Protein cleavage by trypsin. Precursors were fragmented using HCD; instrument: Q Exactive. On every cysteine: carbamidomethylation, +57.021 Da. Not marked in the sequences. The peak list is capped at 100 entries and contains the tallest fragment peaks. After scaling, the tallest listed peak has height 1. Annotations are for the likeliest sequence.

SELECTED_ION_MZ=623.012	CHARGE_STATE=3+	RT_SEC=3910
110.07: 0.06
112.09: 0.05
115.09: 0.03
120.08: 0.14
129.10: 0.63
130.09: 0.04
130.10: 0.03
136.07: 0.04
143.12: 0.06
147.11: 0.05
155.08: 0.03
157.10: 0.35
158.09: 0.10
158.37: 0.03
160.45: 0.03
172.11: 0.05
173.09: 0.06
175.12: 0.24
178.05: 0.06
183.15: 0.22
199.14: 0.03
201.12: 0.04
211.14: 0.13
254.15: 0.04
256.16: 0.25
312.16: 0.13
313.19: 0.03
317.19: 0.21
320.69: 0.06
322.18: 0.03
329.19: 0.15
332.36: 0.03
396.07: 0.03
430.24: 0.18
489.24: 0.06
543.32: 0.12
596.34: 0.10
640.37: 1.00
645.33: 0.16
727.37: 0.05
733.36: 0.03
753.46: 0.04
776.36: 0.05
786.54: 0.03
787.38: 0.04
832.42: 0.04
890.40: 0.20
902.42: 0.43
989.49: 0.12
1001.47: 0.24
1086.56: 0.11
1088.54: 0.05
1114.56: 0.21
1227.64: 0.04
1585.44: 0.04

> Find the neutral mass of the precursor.
Neutral mass: 1866.014 Da; formula: (m/z − 1.00728) × 3.

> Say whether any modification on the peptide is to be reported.
Negative.

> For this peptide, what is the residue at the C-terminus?
Residue: arginine (R).

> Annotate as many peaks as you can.
| m/z | ion |
|---|---|
| 175.12 | y1 +R |
| 329.19 | y3 +PG |
| 430.24 | y4 +T |
| 543.32 | y5 +L |
| 640.37 | y6 +P |
| 320.69 | y6++ |
| 753.46 | y7 +L |
| 173.09 | b2 +AT |
| 787.38 | b7 |
| 902.42 | b8 +D |
| 1001.47 | b9 +V |
| 1114.56 | b10 +L |
| 1227.64 | b11 +L |
| 158.09 | y1-NH3 |
| 312.16 | y3-NH3 |
| 596.34 | y11-H2O++ |
| 155.08 | b2-H2O |
| 254.15 | b3-H2O |
| 1086.56 | a10 |
| 183.15 | int. LP-CO |
| 201.12 | int. TV |
| 211.14 | int. LP |
| 112.09 | immonium R-NH3 |

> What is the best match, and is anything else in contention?
ATVERTEDVLLPLTPGR - 0.99

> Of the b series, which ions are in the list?
b2, b7, b8, b9, b10 and b11.

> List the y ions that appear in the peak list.
y1, y3, y4, y5, y6 and y7.

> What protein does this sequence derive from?
Endonuclease/exonuclease/phosphatase domain-containing protein (SCO2125, Q9S2L9), residues 94 to 110.